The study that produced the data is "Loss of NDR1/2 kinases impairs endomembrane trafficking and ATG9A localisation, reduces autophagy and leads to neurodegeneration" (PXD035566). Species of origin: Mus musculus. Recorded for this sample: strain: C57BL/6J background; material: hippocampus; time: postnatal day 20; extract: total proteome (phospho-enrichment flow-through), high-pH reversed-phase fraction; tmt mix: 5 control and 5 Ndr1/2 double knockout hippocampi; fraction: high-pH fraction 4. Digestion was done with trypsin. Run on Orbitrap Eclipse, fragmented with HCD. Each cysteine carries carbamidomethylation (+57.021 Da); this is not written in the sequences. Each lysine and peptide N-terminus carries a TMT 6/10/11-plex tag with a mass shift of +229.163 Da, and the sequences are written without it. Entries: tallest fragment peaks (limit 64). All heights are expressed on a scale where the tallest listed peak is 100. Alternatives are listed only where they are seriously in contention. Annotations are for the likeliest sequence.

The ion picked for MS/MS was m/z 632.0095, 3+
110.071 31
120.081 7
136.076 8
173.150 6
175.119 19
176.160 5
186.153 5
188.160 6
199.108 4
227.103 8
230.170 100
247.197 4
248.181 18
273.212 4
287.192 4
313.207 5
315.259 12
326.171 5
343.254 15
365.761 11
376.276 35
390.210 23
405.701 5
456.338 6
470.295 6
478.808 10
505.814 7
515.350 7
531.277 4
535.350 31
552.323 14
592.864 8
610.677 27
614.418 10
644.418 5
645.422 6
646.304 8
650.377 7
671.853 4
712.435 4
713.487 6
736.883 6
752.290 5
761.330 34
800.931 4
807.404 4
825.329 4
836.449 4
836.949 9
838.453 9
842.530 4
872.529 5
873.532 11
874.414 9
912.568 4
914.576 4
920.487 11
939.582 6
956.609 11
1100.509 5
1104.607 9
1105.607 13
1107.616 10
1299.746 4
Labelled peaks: 376.276 [y1 +K] | 365.761 [y4++ +VVR] | 956.609 [y6 +PE] | 478.808 [y6++] | 535.350 [y7++ +L] | 592.864 [y8++ +D] | 1299.746 [y9 +D] | 650.377 [y9++] | 825.329 [b4] | 515.350 [y2-NH3] | 614.418 [y3-NH3] | 713.487 [y4-NH3] | 842.530 [y5-NH3] | 939.582 [y6-NH3] | 470.295 [y6-NH3++] | 531.277 [b2-CH4SO] | 646.304 [b3-CH4SO] | 761.330 [b4-CH4SO] | 874.414 [b5-CH4SO] | 1100.509 [b7-CH4SO] | 610.677 [prec-CH4SO+++] | 326.171 [internal DLP] | 230.170 [intact tag]
Peptide: M[Oxidation]W[Dioxidation]DDLPEVVRK - high, 90%
Mods: oxidation on M1 and dioxidation on W2; Theoretical neutral mass: 1893.0072 Da; Error: -0.3 ppm